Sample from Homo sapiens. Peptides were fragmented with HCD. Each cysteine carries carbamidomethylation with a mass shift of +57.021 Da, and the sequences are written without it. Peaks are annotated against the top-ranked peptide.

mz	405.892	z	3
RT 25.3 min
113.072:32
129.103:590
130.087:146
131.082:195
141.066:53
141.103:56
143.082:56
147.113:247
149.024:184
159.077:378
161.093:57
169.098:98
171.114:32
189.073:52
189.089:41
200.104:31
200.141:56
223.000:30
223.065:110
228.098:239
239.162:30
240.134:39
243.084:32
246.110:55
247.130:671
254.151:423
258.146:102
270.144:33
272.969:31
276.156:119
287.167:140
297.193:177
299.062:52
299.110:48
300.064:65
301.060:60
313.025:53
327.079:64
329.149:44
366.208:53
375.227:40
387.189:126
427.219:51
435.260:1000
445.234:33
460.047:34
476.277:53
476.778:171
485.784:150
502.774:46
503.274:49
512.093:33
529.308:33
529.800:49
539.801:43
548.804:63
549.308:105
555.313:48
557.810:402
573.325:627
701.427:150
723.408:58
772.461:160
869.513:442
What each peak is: y1 at 147.113 | y2 at 276.156 | y3 at 375.227 | y4 at 476.277 | y5 at 573.325 | y5++ at 287.167 | y6 at 701.427 | y7 at 772.461 | y8 at 869.513 | y8++ at 435.260 | y9++ at 485.784 | y10++ at 529.308 | y11++ at 557.810 | b2 at 159.077 | b3 at 246.110 | y1-H2O at 129.103 | y1-NH3 at 130.087 | y2-H2O at 258.146 | y5-H2O at 555.313 | y9-H2O++ at 476.778 | y11-H2O++ at 548.804 | b2-H2O at 141.066 | b3-H2O at 228.098 | b4-H2O at 329.149 | a2 at 131.082 | internal PA-CO at 141.103 | internal ST-CO at 161.093 | internal PA at 169.098 | internal ST at 189.089 | internal AK at 200.141 | internal TPA at 270.144 | internal PAK at 297.193 | internal PTVE at 427.219
Suggested sequence: TGSTPAKPTVEK (99%)
Modified residues: none
Formula: C52H90N14O19
Monoisotopic mass: 1214.6507 Da
Intensity explained: 70%
Source protein: m7GpppN-mRNA hydrolase (DCP2, Q8IU60)
Location: 256-267
Species: Homo sapiens